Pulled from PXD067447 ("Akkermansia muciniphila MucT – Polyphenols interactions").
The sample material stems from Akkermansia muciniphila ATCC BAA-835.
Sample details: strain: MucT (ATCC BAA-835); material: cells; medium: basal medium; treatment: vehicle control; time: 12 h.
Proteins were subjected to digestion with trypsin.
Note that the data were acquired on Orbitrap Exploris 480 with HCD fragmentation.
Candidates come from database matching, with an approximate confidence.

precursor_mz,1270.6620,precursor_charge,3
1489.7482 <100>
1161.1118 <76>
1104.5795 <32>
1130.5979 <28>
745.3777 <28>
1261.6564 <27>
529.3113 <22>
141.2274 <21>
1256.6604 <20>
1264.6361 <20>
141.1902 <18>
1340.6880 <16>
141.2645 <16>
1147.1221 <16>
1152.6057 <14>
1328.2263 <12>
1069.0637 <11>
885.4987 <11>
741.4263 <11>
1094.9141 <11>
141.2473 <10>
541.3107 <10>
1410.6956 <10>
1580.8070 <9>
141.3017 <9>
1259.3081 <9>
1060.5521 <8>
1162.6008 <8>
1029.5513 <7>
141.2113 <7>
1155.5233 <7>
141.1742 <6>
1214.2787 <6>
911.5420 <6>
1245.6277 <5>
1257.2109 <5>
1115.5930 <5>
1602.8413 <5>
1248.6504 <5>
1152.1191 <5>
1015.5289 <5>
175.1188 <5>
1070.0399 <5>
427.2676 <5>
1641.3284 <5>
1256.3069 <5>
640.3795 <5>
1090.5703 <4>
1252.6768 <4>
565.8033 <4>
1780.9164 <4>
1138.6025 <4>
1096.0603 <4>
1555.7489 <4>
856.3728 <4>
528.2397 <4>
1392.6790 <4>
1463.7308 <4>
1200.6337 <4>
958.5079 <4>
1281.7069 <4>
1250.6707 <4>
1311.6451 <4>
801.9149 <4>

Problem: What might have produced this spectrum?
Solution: GINGADAQEALDRVGITVNKNAIPFDTGSPMKPSGIR (confidence 99%)

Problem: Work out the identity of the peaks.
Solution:
175.1188: y1
529.3113: y5
885.4987: y8
1029.5513: y10
1130.5979: y11
565.8033: y11^2+
1245.6277: y12
1392.6790: y13
1489.7482: y14
745.3777: y14^2+
1602.8413: y15
801.9149: y15^2+
958.5079: y18^2+
1015.5289: y19^2+
1115.5930: y21^2+
1200.6337: y23^2+
1328.2263: y25^2+
528.2397: b6
856.3728: b9
1155.5233: b12
1311.6451: b13
1410.6956: b14
1580.8070: b16
1780.9164: b18
1069.0637: b21^2+
1104.5795: b22^2+
1161.1118: b23^2+
1340.6880: b26^2+
1641.3284: b32^2+
640.3795: y6-NH3
1060.5521: b21-NH3^2+
1096.0603: b22-NH3^2+
1152.1191: b23-H2O^2+
1152.6057: b23-NH3^2+
427.2676: int. KNAI